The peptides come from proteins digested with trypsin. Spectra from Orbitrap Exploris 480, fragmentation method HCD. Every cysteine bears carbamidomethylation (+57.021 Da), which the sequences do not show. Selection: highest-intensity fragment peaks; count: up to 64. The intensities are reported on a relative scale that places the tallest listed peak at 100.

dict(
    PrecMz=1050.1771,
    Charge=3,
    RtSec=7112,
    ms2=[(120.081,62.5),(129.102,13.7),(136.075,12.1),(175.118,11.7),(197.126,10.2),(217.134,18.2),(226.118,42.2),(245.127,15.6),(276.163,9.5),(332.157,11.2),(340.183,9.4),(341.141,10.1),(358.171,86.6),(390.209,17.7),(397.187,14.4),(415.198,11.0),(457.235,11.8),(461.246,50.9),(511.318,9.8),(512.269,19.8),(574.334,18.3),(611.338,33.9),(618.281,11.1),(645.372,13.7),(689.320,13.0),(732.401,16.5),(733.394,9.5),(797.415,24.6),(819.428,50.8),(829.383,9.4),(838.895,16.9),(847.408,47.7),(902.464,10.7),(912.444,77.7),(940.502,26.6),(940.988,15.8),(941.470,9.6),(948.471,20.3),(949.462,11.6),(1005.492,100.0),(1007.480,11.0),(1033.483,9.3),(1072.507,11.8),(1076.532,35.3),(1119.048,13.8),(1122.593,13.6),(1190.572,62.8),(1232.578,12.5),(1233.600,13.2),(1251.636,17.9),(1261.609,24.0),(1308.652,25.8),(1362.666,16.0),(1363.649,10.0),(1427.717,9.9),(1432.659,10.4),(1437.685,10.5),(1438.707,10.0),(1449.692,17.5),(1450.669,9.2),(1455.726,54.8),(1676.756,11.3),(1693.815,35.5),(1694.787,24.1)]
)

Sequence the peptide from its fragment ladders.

Precursor neutral mass is 3147.509 Da (m/z 1050.1771, charge state 3+).

The y series goes from the C-terminus, and its starting value is water plus a proton (19.018):
y1 175.118: +156.100 = R
y2 276.163: +101.045 = T
y3 390.209: +114.046 = N
y4 461.246: +71.037 = A
y5 574.334: +113.088 = L/I
y6 645.372: +71.038 = A
y7 732.401: +87.029 = S
y8 819.428: +87.027 = S
y9 948.471: +129.043 = E
y10 1005.492: +57.021 = G
y11 1076.532: +71.040 = A
y12 1190.572: +114.040 = N
y13 1261.609: +71.037 = A
y14 1362.666: +101.057 = T
y15 1449.692: +87.026 = S
y17 1693.815: +244.123 = possibly F + P, or L/I + M (order not shown)
The whole peptide (MH+) lies 1454.70 above the last y ion, matching unidentified residues

From the N-terminus, the b series, with one proton (1.007) as its origin:
b2 197.126: +196.119 = possibly P + V (order not shown)
b(n) 512.269: +315.143 = unidentified residues
b(n) 611.338: +99.069 = V
b(n) 797.415: +186.077 = W
b(n) 912.444: +115.029 = D
b(n) 1122.593: +210.149 = possibly L/I + P (order not shown)
b(n) 1251.636: +129.043 = E
b(n) 1308.652: +57.016 = G
b(n) 1455.726: +147.074 = F

Partial sequence: <196.119><315.143>VWD<210.149>EGF<244.123>STANAGESSALANTR. L = Leu or Ile.

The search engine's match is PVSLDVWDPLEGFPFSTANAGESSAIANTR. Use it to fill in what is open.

- PV: calculated 196.121, observed 196.119
- SLD: calculated 315.143, observed 315.143
- PL: calculated 210.137, observed 210.149
- PF: calculated 244.121, observed 244.123
Its calculated mass is 3147.515 Da, and the precursor gives 3147.509.

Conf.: secure
Annotated peaks:
  120.081 immonium F
  175.118 y1+
  197.126 b2+
  217.134 int FP-CO
  245.127 int FP
  276.163 y2+
  332.157 int PFS
  340.183 int PLE
  358.171 int TANA
  390.209 y3+
  461.246 y4+
  512.269 b5+
  574.334 y5+
  611.338 b6+
  645.372 y6+
  732.401 y7+
  797.415 b7+
  819.428 y8+
  838.895 y17-NH3++
  847.408 y17++
  912.444 b8+
  948.471 y9+
  949.462 y19++
  1005.492 y10+
  1076.532 y11+
  1119.048 y22++
  1122.593 b10+
  1190.572 y12+
  1233.600 b11-H2O+
  1251.636 b11+
  1261.609 y13+
  1308.652 b12+
  1362.666 y14+
  1427.717 a13+
  1432.659 y15-NH3+
  1437.685 b13-H2O+
  1449.692 y15+
  1455.726 b13+
  1676.756 y17-NH3+
  1693.815 y17+